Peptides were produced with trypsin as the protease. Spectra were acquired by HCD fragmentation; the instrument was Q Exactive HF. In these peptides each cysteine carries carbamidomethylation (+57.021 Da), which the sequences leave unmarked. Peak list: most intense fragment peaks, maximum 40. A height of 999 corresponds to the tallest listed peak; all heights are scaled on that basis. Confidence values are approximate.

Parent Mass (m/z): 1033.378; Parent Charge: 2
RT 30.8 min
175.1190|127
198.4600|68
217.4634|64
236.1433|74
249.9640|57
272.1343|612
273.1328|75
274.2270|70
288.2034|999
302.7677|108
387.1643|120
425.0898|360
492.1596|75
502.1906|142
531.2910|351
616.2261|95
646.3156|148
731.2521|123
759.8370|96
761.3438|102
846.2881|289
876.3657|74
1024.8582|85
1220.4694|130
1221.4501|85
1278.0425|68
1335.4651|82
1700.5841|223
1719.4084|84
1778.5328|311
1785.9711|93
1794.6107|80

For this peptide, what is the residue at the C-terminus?
Arginine, symbol R.

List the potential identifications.
RDDDNDDNDDDDDQDIR
Confidence: 99%
Not ruled out: -

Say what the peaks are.
y(2): 288.2034
b(2): 272.1343
y(4): 531.2910
b(15): 1778.5328
b(7): 846.2881
y(5): 646.3156
b(4): 502.1906
y(10): 1220.4694
y(1): 175.1190
b(6): 731.2521
b(3): 387.1643
y(6): 761.3438
b(5): 616.2261
prec-17^2+: 1024.8582
y(15): 1794.6107
y(7): 876.3657

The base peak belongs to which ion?
m/z 288.2034 is y(2): the last 2 residues (IR), charge 1+.